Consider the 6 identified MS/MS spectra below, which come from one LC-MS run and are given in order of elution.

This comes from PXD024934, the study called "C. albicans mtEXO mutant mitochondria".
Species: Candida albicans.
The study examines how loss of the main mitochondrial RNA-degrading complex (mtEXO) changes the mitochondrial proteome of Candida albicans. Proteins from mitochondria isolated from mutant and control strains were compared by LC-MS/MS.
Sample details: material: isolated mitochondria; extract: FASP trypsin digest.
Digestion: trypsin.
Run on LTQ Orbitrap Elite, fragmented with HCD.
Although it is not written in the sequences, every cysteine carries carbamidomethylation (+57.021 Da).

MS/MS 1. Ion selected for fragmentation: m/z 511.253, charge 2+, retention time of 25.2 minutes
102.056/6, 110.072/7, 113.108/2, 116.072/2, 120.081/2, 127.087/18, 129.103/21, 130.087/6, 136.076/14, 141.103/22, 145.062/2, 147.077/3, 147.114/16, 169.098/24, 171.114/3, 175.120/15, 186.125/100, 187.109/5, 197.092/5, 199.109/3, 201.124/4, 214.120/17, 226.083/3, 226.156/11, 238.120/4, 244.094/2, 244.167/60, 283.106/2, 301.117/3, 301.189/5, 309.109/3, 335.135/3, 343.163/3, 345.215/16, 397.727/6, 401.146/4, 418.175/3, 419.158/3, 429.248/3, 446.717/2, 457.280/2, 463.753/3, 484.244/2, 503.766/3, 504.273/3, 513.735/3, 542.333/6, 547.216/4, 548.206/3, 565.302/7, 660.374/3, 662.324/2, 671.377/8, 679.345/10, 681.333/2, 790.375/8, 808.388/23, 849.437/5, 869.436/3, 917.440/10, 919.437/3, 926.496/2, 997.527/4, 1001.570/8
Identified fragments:
147.11 y(1) +K
244.17 y(2) +P
345.22 y(3) +T
565.30 y(5) +GY
679.35 y(6) +N
808.39 y(7) +E
214.12 b(2) +NV
343.16 b(3) +E
129.10 y(1)-H2O
130.09 y(1)-NH3
226.16 y(2)-H2O
662.32 y(6)-NH3
790.38 y(7)-H2O
197.09 b(2)-NH3
186.13 a(2)
171.11 int. TP-CO
199.11 int. TP
226.08 int. EN-H2O
244.09 int. EN
283.11 int. ENG-H2O
301.12 int. ENG
335.14 int. NGY
102.06 immonium E
136.08 immonium Y
Rank 1: NVENGYTPK
Estimated confidence: 99%
Runners-up: none
Explained intensity: 62%; Cleavages seen: 6 of 8; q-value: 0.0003

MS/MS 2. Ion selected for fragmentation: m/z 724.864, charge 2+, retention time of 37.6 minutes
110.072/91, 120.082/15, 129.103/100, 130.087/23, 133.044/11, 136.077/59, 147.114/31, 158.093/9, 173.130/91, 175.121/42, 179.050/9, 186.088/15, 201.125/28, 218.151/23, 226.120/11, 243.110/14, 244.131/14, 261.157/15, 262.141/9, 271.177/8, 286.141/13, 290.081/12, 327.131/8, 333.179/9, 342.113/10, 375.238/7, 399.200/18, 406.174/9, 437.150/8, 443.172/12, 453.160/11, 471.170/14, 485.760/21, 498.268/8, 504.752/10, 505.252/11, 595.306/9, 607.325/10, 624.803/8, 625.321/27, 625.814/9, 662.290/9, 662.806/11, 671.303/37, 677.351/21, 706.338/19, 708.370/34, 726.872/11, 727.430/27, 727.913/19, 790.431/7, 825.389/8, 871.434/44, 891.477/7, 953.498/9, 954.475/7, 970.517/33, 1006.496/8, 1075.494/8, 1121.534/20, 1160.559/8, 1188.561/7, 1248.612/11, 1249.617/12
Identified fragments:
147.11 y(1) +K
261.16 y(2) +N
970.52 y(8)
485.76 y(8)^2
1248.61 y(10) +YD
624.80 y(10)^2
201.13 b(2) +SI
1075.49 b(9)
1188.56 b(10) +L
129.10 y(1)-H2O
130.09 y(1)-NH3
244.13 y(2)-NH3
953.50 y(8)-NH3
173.13 a(2)
327.13 int. DPN
136.08 immonium Y
1249.62 y(10) isotope
Rank 1: SIYDPNRDNLNK
Estimated confidence: 90%
Runners-up: none
Explained intensity: 39%; Cleavages seen: 5 of 11; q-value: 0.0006

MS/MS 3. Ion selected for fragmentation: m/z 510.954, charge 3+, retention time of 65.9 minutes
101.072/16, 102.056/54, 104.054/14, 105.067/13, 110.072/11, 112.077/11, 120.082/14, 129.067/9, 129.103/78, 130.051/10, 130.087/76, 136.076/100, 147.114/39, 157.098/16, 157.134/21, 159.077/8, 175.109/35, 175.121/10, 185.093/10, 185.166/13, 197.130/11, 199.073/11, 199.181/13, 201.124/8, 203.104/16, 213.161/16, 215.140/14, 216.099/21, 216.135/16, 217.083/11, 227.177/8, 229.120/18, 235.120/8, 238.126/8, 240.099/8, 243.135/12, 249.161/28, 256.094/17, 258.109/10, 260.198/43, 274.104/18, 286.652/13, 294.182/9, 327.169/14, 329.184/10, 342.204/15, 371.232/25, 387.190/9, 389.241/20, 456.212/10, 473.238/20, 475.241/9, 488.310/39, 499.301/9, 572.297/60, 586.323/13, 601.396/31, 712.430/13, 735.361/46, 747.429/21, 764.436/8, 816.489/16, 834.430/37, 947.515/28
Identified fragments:
147.11 y(1) +K
260.20 y(2) +L
389.24 y(3) +E
488.31 y(4) +V
601.40 y(5) +L
816.49 y(7) +SQ
216.14 b(2) +SK
473.24 b(4) +EQ
586.32 b(5) +L
129.10 y(1)-H2O
130.09 y(1)-NH3
371.23 y(3)-H2O
712.43 y(6)-NH3
327.17 b(3)-H2O
456.21 b(4)-NH3
329.18 int. SQL
342.20 int. LVE
101.07 immonium Q
102.06 immonium E
Rank 1: SKEQLESQLVELK
Estimated confidence: 99%
Runners-up: none
Explained intensity: 41%; Cleavages seen: 9 of 12; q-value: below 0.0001

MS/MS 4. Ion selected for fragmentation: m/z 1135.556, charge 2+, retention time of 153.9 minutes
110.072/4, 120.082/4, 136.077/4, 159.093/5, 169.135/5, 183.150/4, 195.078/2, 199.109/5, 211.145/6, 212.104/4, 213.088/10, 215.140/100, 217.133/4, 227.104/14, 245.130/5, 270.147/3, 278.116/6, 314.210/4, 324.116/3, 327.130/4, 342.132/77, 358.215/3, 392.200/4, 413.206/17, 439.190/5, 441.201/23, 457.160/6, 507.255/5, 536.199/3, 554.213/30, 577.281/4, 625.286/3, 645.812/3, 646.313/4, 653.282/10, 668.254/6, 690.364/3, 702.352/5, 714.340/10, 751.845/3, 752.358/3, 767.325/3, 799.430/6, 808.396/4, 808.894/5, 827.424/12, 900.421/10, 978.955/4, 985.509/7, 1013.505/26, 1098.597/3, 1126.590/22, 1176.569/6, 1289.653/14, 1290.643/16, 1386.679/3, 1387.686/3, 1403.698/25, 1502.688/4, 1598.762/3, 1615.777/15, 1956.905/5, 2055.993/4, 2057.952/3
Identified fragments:
215.14 y(2) +PV
314.21 y(3) +V
211.15 b(2) +IP
358.22 b(3) +F
690.36 b(6) +FGQ
827.42 b(7) +H
1013.51 b(8) +W
1126.59 b(9) +I
1289.65 b(10) +Y
1403.70 b(11) +N
702.35 b(11)^2
1615.78 b(13) +PD
808.40 b(13)^2
1956.91 b(16) +PED
978.96 b(16)^2
752.36 y(7)-H2O
1386.68 b(11)-NH3
1598.76 b(13)-NH3
183.15 a(2)
799.43 a(7)
985.51 a(8)
1098.60 a(9)
199.11 int. PE-CO
212.10 int. NP
213.09 int. PD
217.13 int. PF-CO
227.10 int. PE
245.13 int. PF
278.12 int. YN
327.13 int. NPD
342.13 int. DPE
392.20 int. PFF
441.20 int. PEDV
457.16 int. DPED
554.21 int. PDPED
577.28 int. WIYN
653.28 int. PDPEDV
714.34 int. PFFGQH
110.07 immonium H
120.08 immonium F
136.08 immonium Y
159.09 immonium W
808.89 b(13)^2 isotope
1387.69 b(11)-NH3 isotope
Rank 1: IPFFGQHWIYNPDPEDVPV
Estimated confidence: 99%
Runners-up: none
Explained intensity: 83%; Cleavages seen: 11 of 18; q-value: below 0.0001

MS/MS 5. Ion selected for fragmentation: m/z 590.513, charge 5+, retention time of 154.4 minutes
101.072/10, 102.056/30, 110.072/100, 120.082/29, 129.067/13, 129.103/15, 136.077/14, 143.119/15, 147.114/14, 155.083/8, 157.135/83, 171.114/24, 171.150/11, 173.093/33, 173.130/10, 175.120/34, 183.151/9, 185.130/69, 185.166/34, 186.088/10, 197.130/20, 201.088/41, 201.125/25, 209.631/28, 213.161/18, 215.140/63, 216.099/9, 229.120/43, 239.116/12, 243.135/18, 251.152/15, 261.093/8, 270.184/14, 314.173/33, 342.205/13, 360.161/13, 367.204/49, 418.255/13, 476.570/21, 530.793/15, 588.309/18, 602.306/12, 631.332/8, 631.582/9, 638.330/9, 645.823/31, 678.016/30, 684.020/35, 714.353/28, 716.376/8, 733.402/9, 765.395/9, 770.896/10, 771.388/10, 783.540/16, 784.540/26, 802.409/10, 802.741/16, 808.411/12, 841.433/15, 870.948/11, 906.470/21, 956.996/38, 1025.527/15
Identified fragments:
175.12 y(1) +R
418.26 y(3) +SR
209.63 y(3)^2
733.40 y(6) +LSD
367.20 y(6)^2
530.79 y(9)^2 +VID
588.31 y(10)^2 +D
645.82 y(11)^2 +D
714.35 y(12)^2 +H
476.57 y(12)^3
770.90 y(13)^2 +L
870.95 y(15)^2 +SL
906.47 y(16)^2 +A
957.00 y(17)^2 +T
638.33 y(17)^3
1025.53 y(18)^2 +H
684.02 y(18)^3
765.40 y(20)^3 +MI
808.41 y(21)^3 +E
841.43 y(22)^3 +V
185.13 b(2) +LA
314.17 b(3) +E
602.31 y(5)-H2O
716.38 y(6)-NH3
157.14 a(2)
155.08 int. TA-H2O
173.09 int. TA
173.13 int. SL-CO
185.17 int. IV-CO
201.09 int. AE
201.13 int. SL
213.16 int. IV
215.14 int. EI-CO
229.12 int. VE
239.12 int. HT
243.14 int. EI
251.15 int. IH
261.09 int. EM
342.21 int. EIV
360.16 int. VEM
102.06 immonium E
110.07 immonium H
Rank 1: LAEIVEMIHTASLLHDDVIDLSDSRR
Estimated confidence: 99%
Runners-up: none
Explained intensity: 77%; Cleavages seen: 17 of 25; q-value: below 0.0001

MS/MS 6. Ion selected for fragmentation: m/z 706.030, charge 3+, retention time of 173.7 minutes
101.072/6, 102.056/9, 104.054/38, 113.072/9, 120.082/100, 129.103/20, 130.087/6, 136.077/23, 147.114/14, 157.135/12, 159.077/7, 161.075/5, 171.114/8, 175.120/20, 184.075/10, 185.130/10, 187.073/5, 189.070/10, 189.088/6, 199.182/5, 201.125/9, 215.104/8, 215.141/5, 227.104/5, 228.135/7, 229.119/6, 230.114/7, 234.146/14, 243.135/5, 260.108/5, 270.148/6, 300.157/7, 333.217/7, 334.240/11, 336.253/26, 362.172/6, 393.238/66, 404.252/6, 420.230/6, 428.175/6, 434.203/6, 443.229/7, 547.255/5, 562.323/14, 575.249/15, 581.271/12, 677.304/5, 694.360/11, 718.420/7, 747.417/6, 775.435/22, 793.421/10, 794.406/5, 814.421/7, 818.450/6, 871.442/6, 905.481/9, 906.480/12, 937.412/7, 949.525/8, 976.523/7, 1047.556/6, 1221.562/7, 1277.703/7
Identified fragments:
147.11 y(1) +K
420.23 y(4) +AMA
747.42 y(7) +DVL
818.45 y(8) +A
905.48 y(9) +S
976.52 y(10) +A
1047.56 y(11) +A
189.09 b(2) +ST
129.10 y(1)-H2O
130.09 y(1)-NH3
201.13 y(2)-NH3
270.15 b(3)-H2O
230.11 int. AAS
300.16 int. VEA
102.06 immonium E
104.05 immonium M
120.08 immonium F
Rank 1: STVEAFLSSFAASADVLAMAK
Estimated confidence: 90%
Runners-up: none
Explained intensity: 35%; Cleavages seen: 8 of 20; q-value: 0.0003